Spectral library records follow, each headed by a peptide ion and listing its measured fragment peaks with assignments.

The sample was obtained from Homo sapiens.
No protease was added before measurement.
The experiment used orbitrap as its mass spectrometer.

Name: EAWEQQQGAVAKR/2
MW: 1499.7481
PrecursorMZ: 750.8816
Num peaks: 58
110.935 31
114.965 30
121.544 31
128.376 35
129.103 68
153.362 34
159.092 448 W immonium
175.119 305 y(1)
183.113 138
186.124 39
201.124 297
211.107 165
214.117 32
218.728 42
228.134 47 internal GAV
229.117 81
244.093 149
303.212 34 y(2)
310.675 33
316.131 67
320.718 35
339.164 218
357.177 57
369.151 71 b(3)-H2O
374.251 168 y(3)
387.165 59 b(3)
454.190 91
460.287 81
473.321 66 y(4)
476.148 37
526.790 59
548.795 49 y(10)-H2O 2+
553.787 47
555.235 110
556.310 52
557.800 61 y(10) 2+
561.333 112
601.374 189 y(6)
618.354 155
624.262 79
650.837 255 y(11) 2+
675.380 784
729.430 233 y(7)
732.352 47
762.412 999
857.493 342 y(8)
863.465 438
961.478 58
968.523 91 y(9)-NH3
978.487 938
985.559 313 y(9)
1088.527 500
1106.539 258
1114.596 222 y(10)
1115.566 56
1460.822 102
1461.289 143
1482.734 404
Confidence: 99%

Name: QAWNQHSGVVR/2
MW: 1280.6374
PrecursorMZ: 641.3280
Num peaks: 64
110.072 28 H immonium
120.081 120
129.066 15
129.102 260
136.076 29
159.077 20
175.119 129 y(1)
182.093 26 b(2)-H2O
187.107 15
197.128 28
200.103 44 b(2)
205.891 17
215.139 227
218.841 45
225.122 17
243.135 148
246.156 476
274.187 24 y(2)
276.172 118
317.176 93
342.168 75
386.176 18 b(3)
415.212 61
429.201 22
430.278 30 y(4)
447.212 81
448.738 19 y(8) 2+
517.310 117 y(5)
520.746 177
524.744 21
533.264 55 y(9)-NH3 2+
541.777 92 y(9) 2+
559.184 19
559.675 29
577.292 65 y(10) 2+
583.318 26
600.801 218
604.300 36
609.214 23
609.812 286
618.287 106
623.315 37
624.303 74
632.320 285 precursor-H2O 2+
654.370 205 y(6)
701.320 224
744.352 21
747.311 21
765.315 228
782.428 93 y(7)
829.414 123
879.454 27 y(8)-NH3
893.415 109
896.473 122 y(8)
955.457 31
973.445 31
976.484 310
1037.463 45
1040.473 142
1082.544 104 y(9)
1083.564 33
1147.737 24
1246.595 229
1264.615 999
Confidence: 99%